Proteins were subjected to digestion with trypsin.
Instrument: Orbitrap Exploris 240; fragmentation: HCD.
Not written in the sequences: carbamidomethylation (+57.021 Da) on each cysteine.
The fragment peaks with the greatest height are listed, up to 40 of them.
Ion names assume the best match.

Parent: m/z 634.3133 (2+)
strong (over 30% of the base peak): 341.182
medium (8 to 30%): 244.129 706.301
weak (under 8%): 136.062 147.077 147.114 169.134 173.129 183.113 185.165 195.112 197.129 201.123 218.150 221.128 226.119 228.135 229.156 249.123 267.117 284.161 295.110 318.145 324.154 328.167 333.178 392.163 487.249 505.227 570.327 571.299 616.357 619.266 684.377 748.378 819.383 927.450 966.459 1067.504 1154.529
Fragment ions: 147.114 y_1 +K; 218.150 y_2 +A; 333.178 y_3 +D; 505.227 y_5 +GD; 619.266 y_6 +N; 706.301 y_7 +S; 819.383 y_8 +L; 966.459 y_9 +F; 1067.504 y_10 +T; 1154.529 y_11 +S; 201.123 b_2 +IS; 183.113 b_2-18; 284.161 b_3-18; 173.129 a_2
Top hit: ISTFLSNGDDAK
Match confidence: 99%
Other candidates: none
Precursor mass error: +2.2 ppm
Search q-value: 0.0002
Measured neutral mass: 1266.612 Da
Residues the ladder does not order: G8-D9